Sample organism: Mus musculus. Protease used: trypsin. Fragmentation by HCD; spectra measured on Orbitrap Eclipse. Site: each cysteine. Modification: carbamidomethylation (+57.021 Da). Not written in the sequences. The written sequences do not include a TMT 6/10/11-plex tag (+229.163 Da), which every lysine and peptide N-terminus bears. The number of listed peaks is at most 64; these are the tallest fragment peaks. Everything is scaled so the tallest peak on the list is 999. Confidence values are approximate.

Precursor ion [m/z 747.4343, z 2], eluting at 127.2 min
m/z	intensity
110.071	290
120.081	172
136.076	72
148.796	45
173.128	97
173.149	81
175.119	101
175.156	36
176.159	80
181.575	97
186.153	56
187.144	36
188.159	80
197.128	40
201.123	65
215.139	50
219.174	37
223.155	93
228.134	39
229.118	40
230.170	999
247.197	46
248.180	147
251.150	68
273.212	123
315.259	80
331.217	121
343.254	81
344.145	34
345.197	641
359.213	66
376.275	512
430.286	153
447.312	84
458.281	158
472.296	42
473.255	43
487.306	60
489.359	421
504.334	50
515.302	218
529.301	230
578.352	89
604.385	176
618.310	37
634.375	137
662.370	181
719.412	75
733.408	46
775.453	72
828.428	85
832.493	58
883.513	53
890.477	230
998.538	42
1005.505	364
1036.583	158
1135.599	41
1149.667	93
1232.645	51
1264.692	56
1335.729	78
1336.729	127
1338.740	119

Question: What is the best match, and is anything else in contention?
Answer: DIGFLDDLK (confident)

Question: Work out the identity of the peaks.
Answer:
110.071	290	?
120.081	172	imm(F)
136.076	72	?
148.796	45	?
173.128	97	?
173.149	81	?
175.119	101	?
175.156	36	?
176.159	80	?
181.575	97	?
186.153	56	?
187.144	36	?
188.159	80	?
197.128	40	?
201.123	65	internal LD-CO
215.139	50	?
219.174	37	?
223.155	93	?
228.134	39	?
229.118	40	internal LD
230.170	999	tag ion
247.197	46	?
248.180	147	?
251.150	68	?
273.212	123	?
315.259	80	?
331.217	121	?
343.254	81	?
344.145	34	internal LDD
345.197	641	b1
359.213	66	?
376.275	512	y1
430.286	153	a2
447.312	84	?
458.281	158	b2
472.296	42	?
473.255	43	?
487.306	60	a3
489.359	421	y2
504.334	50	?
515.302	218	b3
529.301	230	?
578.352	89	?
604.385	176	y3
618.310	37	?
634.375	137	a4
662.370	181	b4
719.412	75	y4
733.408	46	?
775.453	72	b5
828.428	85	?
832.493	58	y5
883.513	53	?
890.477	230	b6
998.538	42	?
1005.505	364	b7
1036.583	158	y7
1135.599	41	?
1149.667	93	y8
1232.645	51	?
1264.692	56	?
1335.729	78	?
1336.729	127	?
1338.740	119	?

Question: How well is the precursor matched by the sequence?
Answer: Error in ppm: -0.2 (calculated m/z 747.4344).

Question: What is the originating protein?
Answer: tRNA pseudouridine synthase Pus10 (Pus10, Q9D3U0), residues 426 to 434.

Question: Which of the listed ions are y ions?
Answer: y1, y2, y3, y4, y5, y7 and y8.